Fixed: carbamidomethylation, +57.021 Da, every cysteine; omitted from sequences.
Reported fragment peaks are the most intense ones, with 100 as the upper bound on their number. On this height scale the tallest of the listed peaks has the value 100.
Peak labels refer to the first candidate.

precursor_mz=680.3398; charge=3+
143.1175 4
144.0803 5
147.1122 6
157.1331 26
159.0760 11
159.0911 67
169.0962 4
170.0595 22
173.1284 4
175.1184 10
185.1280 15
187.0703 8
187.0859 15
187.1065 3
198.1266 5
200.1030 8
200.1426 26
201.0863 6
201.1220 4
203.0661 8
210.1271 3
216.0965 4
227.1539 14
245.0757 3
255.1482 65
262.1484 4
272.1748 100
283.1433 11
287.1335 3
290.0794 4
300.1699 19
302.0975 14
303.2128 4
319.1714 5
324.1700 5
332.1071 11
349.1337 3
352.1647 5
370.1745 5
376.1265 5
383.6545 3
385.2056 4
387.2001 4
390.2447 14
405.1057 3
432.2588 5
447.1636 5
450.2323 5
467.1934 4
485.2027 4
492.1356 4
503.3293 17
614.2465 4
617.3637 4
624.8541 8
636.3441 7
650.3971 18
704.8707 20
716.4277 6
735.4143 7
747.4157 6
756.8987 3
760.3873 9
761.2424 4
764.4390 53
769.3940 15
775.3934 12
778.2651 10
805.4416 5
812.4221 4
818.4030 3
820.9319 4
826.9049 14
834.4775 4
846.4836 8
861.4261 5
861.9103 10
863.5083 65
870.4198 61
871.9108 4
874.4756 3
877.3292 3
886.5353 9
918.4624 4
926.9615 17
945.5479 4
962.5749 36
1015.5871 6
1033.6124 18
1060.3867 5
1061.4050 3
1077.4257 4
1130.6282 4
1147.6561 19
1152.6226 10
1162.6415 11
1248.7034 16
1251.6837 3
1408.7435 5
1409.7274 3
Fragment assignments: {"y1+": 147.1122, "y2+": 303.2128, "y3+": 390.2447, "y4+": 503.3293, "y5+": 650.3971, "y6+": 764.4390, "y7+": 863.5083, "y7++": 432.2588, "y8+": 962.5749, "y9+": 1033.6124, "y10+": 1147.6561, "y11+": 1248.7034, "y11++": 624.8541, "y12+": 1408.7435, "y12++": 704.8707, "y13++": 769.3940, "y14++": 826.9049, "y15++": 870.4198, "y16++": 926.9615, "b2+": 300.1699, "b3+": 387.2001, "b9+": 1077.4257, "y6-NH3+": 747.4157, "y7-NH3+": 846.4836, "y8-NH3+": 945.5479, "y10-NH3+": 1130.6282, "y13-H2O++": 760.3873, "y15-NH3++": 861.9103, "a2+": 272.1748, "LS-CO internal": 173.1284, "LS internal": 201.1220, "SD internal": 203.0661, "TN internal": 216.0965, "DE internal": 245.0757, "TNA internal": 287.1335, "EC internal": 290.0794, "SDE internal": 332.1071, "CTN internal": 376.1265, "DEC internal": 405.1057, "CTNA internal": 447.1636, "SDEC internal": 492.1356, "W immonium": 159.0911}
Peptide matches:
#1 WLSDECTNAVVNFLSRK: near certain
Modified residues: only the fixed ones
Monoisotopic mass: 2037.9942 Da
Error: +1.6 ppm
Matched intensity: 60%
Backbone bonds with an ion: 16 of 16
Source protein: Enoyl-CoA delta isomerase 2 (ECI2, O75521)
Organism: Homo sapiens
Residues whose order the peaks leave open: none
Further peaks fit a co-eluting peptide: DADVQNFVSFISKDSIQK (3+), giving b2+ 187.0703, b3+ 302.0975, y7+ 805.4416, y10+ 1152.6226, y11+ 1251.6837

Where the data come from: Organisms in this study: Homo sapiens and Mus musculus. For digestion, trypsin was used. The spectra were recorded on Q Exactive.